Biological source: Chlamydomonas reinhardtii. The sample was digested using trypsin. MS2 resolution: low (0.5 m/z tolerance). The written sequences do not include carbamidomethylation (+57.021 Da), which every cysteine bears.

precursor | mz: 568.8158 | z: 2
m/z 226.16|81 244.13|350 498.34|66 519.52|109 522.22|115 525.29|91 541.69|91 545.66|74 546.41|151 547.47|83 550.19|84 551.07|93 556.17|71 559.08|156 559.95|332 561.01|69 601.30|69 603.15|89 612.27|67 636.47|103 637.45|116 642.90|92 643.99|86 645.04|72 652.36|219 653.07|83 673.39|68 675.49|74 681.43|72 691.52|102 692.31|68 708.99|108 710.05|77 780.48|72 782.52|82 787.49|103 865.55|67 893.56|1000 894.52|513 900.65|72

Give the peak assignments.
  893.56 b8
  894.52 b8 iso1
  244.13 y2 or a2
  559.95 precursor-H2O^2
  525.29 y5
  226.16 y2-H2O
  681.43 y6
  780.48 b7
  612.27 b5
  865.55 y8

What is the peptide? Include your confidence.
1) (pyro)-QCAIRPAIPK (prob. 99%)

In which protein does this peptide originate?
Putative copper assimilation accessory protein (CTR3, A8IAT7), residues 339 to 348.